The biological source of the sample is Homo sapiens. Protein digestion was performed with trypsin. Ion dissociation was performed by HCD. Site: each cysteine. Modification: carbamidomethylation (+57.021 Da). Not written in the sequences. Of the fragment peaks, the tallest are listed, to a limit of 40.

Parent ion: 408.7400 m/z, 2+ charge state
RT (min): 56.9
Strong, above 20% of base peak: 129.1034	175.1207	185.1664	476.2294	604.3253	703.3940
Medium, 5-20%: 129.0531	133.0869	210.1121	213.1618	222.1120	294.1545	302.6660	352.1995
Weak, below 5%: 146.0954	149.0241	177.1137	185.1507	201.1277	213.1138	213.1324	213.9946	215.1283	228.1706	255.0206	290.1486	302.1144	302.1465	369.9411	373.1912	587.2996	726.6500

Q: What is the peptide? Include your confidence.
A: IVKWDR (strong)

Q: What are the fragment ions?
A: 175.12 (y1), 185.17 (a2), 213.16 (b2), 228.17 (internal VK), 290.15 (y2), 294.15 (y4-NH3^2), 302.11 (internal WD), 302.67 (y4^2), 352.20 (y5^2), 476.23 (y3), 587.30 (y4-NH3), 604.33 (y4), 703.39 (y5)

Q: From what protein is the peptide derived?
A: Beta-2-microglobulin (B2M, P61769), residues 112 to 117.